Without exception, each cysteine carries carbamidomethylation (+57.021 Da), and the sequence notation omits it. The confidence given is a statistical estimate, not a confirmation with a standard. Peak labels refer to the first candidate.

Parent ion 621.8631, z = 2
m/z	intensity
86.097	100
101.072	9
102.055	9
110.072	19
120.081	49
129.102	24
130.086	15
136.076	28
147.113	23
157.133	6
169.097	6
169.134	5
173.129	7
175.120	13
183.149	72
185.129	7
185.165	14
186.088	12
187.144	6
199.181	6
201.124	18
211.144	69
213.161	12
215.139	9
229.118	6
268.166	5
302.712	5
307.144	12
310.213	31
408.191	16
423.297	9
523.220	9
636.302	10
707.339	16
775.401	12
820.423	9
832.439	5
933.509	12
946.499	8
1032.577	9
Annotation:
86.10 imm L/I
129.10 y1-H2O
130.09 y1-NH3
147.11 y1
157.13 internal IA-CO
183.15 a2
185.13 internal IA
185.17 internal LV-CO
201.12 internal LD-CO
211.14 b2
213.16 internal LV
229.12 internal LD
307.14 y2
310.21 b3
408.19 y3
423.30 b4
523.22 y4
636.30 y5
707.34 y6
820.42 y7
933.51 y8
1032.58 y9
Top candidate: PLVLIALDTCK, 99%
Modified residues: only the fixed ones | Calculated monoisotopic mass: 1241.7053 Da | Error: +5.1 ppm | Intensity explained: 70% | Backbone bonds with an ion: 9 of 10 | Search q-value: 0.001 | Order not shown by the fragments: P1-L2

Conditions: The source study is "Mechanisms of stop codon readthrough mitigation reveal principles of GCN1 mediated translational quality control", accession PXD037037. The study covers Caenorhabditis elegans and Homo sapiens. Digestion enzyme: trypsin. Tandem mass spectra were obtained on Q Exactive HF by means of HCD fragmentation.